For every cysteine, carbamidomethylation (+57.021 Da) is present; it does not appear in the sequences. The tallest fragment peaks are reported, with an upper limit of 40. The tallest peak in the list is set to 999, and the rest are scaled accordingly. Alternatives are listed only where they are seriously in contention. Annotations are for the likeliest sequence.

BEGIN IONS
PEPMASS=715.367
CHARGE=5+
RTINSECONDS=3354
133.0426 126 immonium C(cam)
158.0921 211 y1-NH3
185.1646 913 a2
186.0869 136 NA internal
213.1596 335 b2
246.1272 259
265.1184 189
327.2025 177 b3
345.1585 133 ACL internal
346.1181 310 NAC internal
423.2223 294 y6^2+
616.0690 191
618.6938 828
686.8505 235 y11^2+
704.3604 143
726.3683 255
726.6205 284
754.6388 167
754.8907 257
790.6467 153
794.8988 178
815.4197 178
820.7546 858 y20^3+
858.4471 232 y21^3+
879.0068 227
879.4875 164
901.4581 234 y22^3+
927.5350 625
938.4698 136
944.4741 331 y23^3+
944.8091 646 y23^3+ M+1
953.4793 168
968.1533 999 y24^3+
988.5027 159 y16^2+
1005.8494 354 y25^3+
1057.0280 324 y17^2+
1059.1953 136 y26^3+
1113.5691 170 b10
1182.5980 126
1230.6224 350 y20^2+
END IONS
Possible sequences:
1) LVNACLAEELPHIHAFEQKTLTPDQWARER (90%)
Elemental formula: C158H246N46O47S
Theoretical neutral mass: 3571.7994 Da
Intensity explained: 63%
From protein: BolA-like protein 2 (BOLA2, Q9H3K6)
Protein positions: 55-84
Taxon: Homo sapiens
Stretches of unproven order: L1-V2, P11-I13, A15-K19, T20-D24, Q25-R30

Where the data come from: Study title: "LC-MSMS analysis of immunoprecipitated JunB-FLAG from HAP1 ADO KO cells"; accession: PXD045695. This one is from Homo sapiens. Recorded for this sample: strain: HAP1; material: cells; genotype: ADO knockout, transfected with JUNB-FLAG plasmid; health: chronic myelogenous leukemia derived cell line; treatment: non-targeting control siRNA; dose: 25 nM siRNA; medium: IMDM; extract: JUNB-FLAG immunoprecipitation (Flag-Trap), Arg-C digest. Mass spectrometer Orbitrap Eclipse, fragmentation HCD.